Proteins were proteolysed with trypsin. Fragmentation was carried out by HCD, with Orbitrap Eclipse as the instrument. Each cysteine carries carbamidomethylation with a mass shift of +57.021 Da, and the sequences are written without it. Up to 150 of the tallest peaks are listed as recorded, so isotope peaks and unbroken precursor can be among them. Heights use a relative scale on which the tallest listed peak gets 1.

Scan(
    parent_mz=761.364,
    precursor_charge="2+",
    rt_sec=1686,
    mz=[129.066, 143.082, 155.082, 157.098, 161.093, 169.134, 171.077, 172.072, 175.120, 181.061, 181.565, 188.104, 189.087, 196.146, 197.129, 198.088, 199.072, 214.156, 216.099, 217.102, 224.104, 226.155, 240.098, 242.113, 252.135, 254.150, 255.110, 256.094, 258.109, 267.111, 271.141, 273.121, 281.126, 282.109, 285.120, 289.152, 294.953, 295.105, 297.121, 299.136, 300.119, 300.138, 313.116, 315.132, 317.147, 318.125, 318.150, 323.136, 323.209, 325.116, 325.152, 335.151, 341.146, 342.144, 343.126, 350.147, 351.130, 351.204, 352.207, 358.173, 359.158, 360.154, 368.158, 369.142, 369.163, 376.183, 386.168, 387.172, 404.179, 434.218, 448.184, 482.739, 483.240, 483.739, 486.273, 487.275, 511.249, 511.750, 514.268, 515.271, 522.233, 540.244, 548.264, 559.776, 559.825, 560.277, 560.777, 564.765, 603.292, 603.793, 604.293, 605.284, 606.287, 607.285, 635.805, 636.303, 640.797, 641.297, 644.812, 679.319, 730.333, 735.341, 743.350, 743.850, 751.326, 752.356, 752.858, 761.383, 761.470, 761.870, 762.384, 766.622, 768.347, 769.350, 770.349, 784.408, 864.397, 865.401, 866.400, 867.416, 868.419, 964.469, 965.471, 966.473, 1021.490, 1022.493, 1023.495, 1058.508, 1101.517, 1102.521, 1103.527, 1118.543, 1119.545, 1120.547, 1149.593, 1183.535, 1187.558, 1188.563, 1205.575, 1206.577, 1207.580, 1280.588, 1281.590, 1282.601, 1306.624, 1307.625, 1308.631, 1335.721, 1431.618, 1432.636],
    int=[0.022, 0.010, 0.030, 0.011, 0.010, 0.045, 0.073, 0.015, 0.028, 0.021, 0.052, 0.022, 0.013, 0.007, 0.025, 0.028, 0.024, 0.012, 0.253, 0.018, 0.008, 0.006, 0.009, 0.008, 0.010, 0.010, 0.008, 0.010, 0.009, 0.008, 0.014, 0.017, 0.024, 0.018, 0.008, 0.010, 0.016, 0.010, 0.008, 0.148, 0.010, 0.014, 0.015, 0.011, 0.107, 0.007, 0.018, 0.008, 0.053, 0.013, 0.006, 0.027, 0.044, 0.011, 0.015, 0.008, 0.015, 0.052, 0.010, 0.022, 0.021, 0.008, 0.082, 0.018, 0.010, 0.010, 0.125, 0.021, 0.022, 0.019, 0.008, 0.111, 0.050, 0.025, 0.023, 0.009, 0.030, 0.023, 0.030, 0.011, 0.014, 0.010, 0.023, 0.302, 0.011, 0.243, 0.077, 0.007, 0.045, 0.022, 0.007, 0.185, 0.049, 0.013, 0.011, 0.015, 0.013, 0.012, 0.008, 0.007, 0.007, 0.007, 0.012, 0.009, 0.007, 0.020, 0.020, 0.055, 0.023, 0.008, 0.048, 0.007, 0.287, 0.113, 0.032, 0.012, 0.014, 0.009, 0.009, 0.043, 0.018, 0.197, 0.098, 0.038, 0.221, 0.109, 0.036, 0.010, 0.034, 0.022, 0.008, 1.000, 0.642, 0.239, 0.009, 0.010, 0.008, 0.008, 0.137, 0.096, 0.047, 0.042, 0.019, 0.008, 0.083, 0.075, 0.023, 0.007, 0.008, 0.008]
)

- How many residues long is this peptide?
  A total of 14 residues.

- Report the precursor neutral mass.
  The value is 1520.713 Da, the product of (m/z − 1.00728) and 2.

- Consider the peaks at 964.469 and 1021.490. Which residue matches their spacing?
  The separation is 57.021, consistent with glycine (G) at residue mass 57.021.

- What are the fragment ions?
  y1 +R = 175.120; y2 +C = 335.151; y3 +V = 434.218; y4 +N = 548.264; y5 +G = 605.284; y6 +Y = 768.347; y7 +V = 867.416; y8 +P = 964.469; y8²⁺ = 482.739; y9 +G = 1021.490; y9²⁺ = 511.249; y10 +P = 1118.543; y10²⁺ = 559.776; y11 +S = 1205.575; y11²⁺ = 603.292; y12 +T = 1306.624; b2 +TN = 216.099; b3 +T = 317.147; b4 +S = 404.179; y2-NH3 = 318.125; y6-NH3 = 751.326; y10-NH3 = 1101.517; y12-H2O²⁺ = 644.812; b2-H2O = 198.088; b2-NH3 = 199.072; b3-H2O = 299.136; b3-NH3 = 300.119; b4-H2O = 386.168; b6-H2O = 540.244; a2 = 188.104; a3 = 289.152; a4 = 376.183; prec-H2O²⁺ = 752.356; internal PG = 155.082; internal TS-CO = 161.093; internal PV-CO = 169.134; internal TS-H2O = 171.077; internal GN = 172.072; internal TS = 189.087; internal PV = 197.129; internal SPG-H2O = 224.104; internal SPG = 242.113; internal PGP = 252.135; internal GPV = 254.150; internal GNV = 271.141; internal PGPV = 351.204; internal PGPVY = 514.268; b2+i = 217.102; b3-H2O+i = 300.138; b3+i = 318.150; internal PGPV+i = 352.207; b4-H2O+i = 387.172; y8²⁺+i = 483.240; y8²⁺+2i = 483.739; y9²⁺+i = 511.750; internal PGPVY+i = 515.271; y10²⁺+i = 560.277; y10²⁺+2i = 560.777; y11²⁺+i = 603.793; y11²⁺+2i = 604.293; y5+i = 606.287; y5+2i = 607.285; prec-H2O²⁺+i = 752.858; y6+i = 769.350; y6+2i = 770.349; y7+i = 868.419; y8+i = 965.471; y8+2i = 966.473; y9+i = 1022.493; y9+2i = 1023.495; y10-NH3+i = 1102.521; y10-NH3+2i = 1103.527; y10+i = 1119.545; y10+2i = 1120.547; y11+i = 1206.577; y11+2i = 1207.580; y12+i = 1307.625; y12+2i = 1308.631

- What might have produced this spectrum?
  TNTSPGPVYGNVCR
Posterior probability: 99%
Competing matches: -

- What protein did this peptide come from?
  D-arabinono-1,4-lactone oxidase (ALO1, P54783), residues 375 to 388.